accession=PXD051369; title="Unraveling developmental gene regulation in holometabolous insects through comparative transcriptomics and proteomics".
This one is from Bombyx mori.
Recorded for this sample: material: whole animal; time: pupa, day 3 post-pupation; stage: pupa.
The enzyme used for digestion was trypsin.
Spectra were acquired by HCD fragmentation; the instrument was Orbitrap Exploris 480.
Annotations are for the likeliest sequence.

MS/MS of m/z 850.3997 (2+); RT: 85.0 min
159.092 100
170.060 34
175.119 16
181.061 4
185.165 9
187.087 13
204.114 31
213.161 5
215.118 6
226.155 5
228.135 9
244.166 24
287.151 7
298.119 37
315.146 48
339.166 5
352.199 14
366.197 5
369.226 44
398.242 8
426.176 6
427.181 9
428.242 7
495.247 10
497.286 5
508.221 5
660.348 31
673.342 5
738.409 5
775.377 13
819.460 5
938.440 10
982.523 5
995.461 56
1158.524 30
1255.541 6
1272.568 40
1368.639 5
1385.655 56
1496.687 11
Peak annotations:
m/z 175.119: y1 +R
m/z 369.226: y3 +PP
m/z 497.286: y4 +Q
m/z 660.348: y5 +Y
m/z 775.377: y6 +D
m/z 938.440: y7 +Y
m/z 995.461: y8 +G
m/z 1158.524: y9 +Y
m/z 1272.568: y10 +N
m/z 1385.655: y11 +L
m/z 315.146: b2 +WQ
m/z 352.199: y3-17
m/z 1255.541: y10-17
m/z 1496.687: y12-17
m/z 298.119: b2-17
m/z 287.151: a2
m/z 228.135: internal LN
m/z 159.092: imm(W)
Best hit: WQLNYGYDYQPPR (0.99)
Modifications: none
Monoisotopic mass: 1698.7791 Da
Mass error: +3.4 ppm
Intensity explained: 72%
Bonds covered: 10 of 12
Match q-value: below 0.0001
Protein: Uncharacterized protein (A0A8R2QWB4)
Species: Bombyx mori
Order not fixed by the main ion series: W1-Q2